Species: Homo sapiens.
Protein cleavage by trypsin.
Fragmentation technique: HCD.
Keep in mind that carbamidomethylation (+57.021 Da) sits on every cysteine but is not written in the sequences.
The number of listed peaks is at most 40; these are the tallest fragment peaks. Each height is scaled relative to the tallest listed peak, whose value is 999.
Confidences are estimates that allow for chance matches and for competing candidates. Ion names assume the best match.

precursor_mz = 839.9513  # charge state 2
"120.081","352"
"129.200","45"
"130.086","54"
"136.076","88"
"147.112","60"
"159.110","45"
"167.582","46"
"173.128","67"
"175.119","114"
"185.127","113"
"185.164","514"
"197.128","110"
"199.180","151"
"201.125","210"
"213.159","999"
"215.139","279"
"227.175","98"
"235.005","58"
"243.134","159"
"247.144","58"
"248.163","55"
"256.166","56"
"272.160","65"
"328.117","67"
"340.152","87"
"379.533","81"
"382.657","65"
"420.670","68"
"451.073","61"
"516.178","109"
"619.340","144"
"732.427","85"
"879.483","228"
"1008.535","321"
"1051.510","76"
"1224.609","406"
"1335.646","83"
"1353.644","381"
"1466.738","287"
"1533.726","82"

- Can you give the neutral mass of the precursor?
  1677.888 Da, i.e. (m/z − 1.00728) × 2.

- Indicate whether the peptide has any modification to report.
  Yes. To be listed: deamidation on Q7.

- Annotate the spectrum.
  175.119 [y1 +R] | 619.340 [y5] | 732.427 [y6 +L] | 879.483 [y7 +F] | 1008.535 [y8 +Q[Deamidated]] | 1224.609 [y10 +SE] | 1353.644 [y11 +E] | 1466.738 [y12 +L] | 213.159 [b2 +VL] | 1335.646 [y11-H2O] | 185.164 [a2] | 197.128 [internal LT-H2O] | 199.180 [internal LL-CO] | 215.139 [internal LT] | 227.175 [internal LL] | 243.134 [internal LE] | 120.081 [imm. F]

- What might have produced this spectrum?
  VLLESEQ[Deamidated]FLTELTR
Estimated confidence: 99%

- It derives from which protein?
  Signal recognition particle 14 kDa protein (SRP14, P37108), residues 2 to 15.

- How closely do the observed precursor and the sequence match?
  theoretical_mz=839.9485; error=+3.3 ppm.

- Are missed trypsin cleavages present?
  Count: 0.